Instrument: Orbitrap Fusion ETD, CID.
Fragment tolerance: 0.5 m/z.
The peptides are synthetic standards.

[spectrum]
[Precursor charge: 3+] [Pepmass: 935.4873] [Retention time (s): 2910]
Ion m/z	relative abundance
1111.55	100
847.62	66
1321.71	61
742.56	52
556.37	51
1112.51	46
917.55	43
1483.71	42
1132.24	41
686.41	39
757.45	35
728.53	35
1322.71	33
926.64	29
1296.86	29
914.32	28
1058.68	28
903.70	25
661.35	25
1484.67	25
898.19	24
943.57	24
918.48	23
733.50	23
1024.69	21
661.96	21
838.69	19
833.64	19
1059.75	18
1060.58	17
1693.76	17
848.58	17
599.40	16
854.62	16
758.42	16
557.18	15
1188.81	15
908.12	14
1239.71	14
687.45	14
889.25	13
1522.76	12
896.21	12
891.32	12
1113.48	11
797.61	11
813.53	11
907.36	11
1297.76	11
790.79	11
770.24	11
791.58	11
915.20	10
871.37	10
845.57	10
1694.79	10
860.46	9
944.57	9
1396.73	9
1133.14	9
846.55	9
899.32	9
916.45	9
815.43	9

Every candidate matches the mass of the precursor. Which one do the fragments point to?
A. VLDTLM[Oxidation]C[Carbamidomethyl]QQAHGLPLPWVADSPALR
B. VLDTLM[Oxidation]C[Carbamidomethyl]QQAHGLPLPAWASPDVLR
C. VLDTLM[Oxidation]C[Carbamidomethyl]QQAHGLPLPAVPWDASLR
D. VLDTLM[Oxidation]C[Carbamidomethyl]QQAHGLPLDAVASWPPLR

Chosen: B (VLDTLM[Oxidation]C[Carbamidomethyl]QQAHGLPLPAWASPDVLR). Matched b and y ions by option: 16 for A, 22 for B, 17 for C and 15 for D.

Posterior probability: 90%
Marked peaks:
m/z 556.37: y_10++
m/z 599.40: y_5
m/z 661.35: y_12++ or a_6
m/z 686.41: y_6
m/z 687.45: y_6 iso1
m/z 733.50: b_13-H2O++
m/z 742.56: b_13++
m/z 757.45: y_7
m/z 758.42: y_7 iso1
m/z 790.79: b_14++
m/z 815.43: y_15++
m/z 847.62: b_15++
m/z 896.21: b_16++
m/z 943.57: y_8
m/z 944.57: y_8 iso1
m/z 1024.69: b_18++
m/z 1058.68: y_19++
m/z 1111.55: y_10
m/z 1112.51: y_10 iso1
m/z 1132.24: y_20++
m/z 1188.81: y_21++
m/z 1296.86: y_23++
m/z 1321.71: y_12
m/z 1322.71: y_12 iso1
m/z 1483.71: b_13
m/z 1484.67: b_13 iso1
m/z 1693.76: b_15
m/z 1694.79: b_15 iso1